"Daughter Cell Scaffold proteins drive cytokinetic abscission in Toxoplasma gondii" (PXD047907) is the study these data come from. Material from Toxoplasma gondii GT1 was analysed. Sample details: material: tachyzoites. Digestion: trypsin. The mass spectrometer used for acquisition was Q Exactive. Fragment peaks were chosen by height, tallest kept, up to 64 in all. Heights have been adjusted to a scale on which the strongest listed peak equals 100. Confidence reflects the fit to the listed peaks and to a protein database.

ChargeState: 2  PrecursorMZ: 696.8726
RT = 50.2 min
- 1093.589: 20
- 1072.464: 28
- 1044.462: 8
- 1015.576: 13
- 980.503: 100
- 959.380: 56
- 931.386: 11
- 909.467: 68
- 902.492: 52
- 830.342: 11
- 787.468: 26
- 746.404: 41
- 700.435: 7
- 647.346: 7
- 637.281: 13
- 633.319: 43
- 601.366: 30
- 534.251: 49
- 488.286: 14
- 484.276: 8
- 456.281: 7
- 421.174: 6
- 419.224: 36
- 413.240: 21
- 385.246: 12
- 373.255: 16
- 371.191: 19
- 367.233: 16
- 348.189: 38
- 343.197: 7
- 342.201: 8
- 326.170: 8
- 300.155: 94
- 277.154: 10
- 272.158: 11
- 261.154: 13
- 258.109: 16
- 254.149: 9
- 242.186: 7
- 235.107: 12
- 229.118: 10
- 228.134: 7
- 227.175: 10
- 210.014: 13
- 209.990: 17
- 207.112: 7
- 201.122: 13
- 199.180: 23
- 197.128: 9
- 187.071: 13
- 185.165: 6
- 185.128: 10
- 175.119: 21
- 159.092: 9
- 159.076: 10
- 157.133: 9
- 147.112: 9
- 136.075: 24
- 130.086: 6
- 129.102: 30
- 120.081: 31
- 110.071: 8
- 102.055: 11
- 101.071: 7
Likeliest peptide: ADLIAYLVDASNK
Assignment confidence: firm
Chemical formula: C62H101N15O21 | Precursor error: +0.7 ppm | Share of listed intensity explained: 60% | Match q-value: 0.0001
What each peak is:
y9 980.503
b3 300.155
y8 909.467
y5 534.251
y6 633.319
y7 746.404
y3 348.189
y4 419.224
y1-18 129.102
Imm-Y 136.075
internal-LI-28 199.180
b4 413.240
y10 1093.589
b2 187.071
y2 261.154
internal-DL-28 201.122
a4 385.246
internal-AY 235.107
a3 272.158
internal-DL 229.118
internal-LI 227.175
internal-IA 185.128
internal-YL 277.154
a2 159.076
y1 147.112
internal-IA-28 157.133
b5 484.276
internal-DLI 342.201
internal-AY-28 207.112
a5 456.281
y1-17 130.086